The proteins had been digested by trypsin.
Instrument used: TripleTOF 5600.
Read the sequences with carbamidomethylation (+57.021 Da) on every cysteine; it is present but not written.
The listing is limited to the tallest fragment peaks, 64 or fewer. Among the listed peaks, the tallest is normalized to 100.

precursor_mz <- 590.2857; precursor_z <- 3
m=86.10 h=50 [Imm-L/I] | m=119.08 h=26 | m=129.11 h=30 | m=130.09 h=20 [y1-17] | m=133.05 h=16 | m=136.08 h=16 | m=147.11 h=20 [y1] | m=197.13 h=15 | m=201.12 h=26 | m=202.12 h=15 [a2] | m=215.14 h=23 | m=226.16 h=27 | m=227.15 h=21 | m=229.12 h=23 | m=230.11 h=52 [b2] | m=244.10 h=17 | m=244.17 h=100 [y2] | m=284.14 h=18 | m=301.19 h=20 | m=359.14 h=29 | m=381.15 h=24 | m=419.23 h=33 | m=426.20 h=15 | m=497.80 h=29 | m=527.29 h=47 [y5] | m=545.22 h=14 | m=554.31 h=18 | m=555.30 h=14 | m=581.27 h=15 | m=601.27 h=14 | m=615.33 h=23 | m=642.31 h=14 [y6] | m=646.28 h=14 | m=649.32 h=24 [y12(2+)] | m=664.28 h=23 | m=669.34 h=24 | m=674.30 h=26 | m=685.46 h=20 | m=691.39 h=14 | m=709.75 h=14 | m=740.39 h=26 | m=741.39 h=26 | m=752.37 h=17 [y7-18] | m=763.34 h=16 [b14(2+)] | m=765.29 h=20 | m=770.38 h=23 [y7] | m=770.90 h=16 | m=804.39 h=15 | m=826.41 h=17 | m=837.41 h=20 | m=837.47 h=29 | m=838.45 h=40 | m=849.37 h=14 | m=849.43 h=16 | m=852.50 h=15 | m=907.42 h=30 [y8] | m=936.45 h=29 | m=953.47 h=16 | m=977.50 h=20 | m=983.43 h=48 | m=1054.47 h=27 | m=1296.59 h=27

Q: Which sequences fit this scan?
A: TQELAFATHQDPADPK 99%

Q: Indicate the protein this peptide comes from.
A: Dedicator of cytokinesis protein 7 (DOCK7, Q96N67), residues 2004 to 2019.

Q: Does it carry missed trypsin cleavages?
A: None.